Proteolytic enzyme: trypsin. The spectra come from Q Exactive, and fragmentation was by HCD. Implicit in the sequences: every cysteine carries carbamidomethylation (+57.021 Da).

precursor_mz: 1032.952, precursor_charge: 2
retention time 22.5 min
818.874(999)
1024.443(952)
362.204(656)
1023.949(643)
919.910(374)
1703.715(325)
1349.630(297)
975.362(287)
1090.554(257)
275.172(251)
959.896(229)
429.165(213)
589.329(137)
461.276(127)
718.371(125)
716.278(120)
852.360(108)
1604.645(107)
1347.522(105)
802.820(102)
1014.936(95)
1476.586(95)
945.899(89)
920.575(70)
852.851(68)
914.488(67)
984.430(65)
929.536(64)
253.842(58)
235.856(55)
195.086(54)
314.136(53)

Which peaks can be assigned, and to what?
818.874 -> y16²⁺ | 1024.443 -> prec-NH3²⁺ | 362.204 -> y4 | 1023.949 -> prec-H2O²⁺ | 919.910 -> y18²⁺ | 1703.715 -> b16 | 1349.630 -> y13 | 975.362 -> b10 | 1090.554 -> y10 | 275.172 -> y3 | 959.896 -> b19²⁺ | 429.165 -> b4 | 589.329 -> y6 | 461.276 -> y5 | 718.371 -> y7 | 716.278 -> b7 | 852.360 -> b16²⁺ | 1604.645 -> b15 | 1347.522 -> b13 | 802.820 -> b15²⁺ | 1476.586 -> b14 | 984.430 -> y19²⁺ | 314.136 -> b3

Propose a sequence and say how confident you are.
#1 PESN(deam)SAEGSDRSEEQVSGAK | almost certain

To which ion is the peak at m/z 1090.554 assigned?
m/z 1090.554, ion y10, the last 10 residues (RSEEQVSGAK), charge 1+.

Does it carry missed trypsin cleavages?
1 in total, after R11.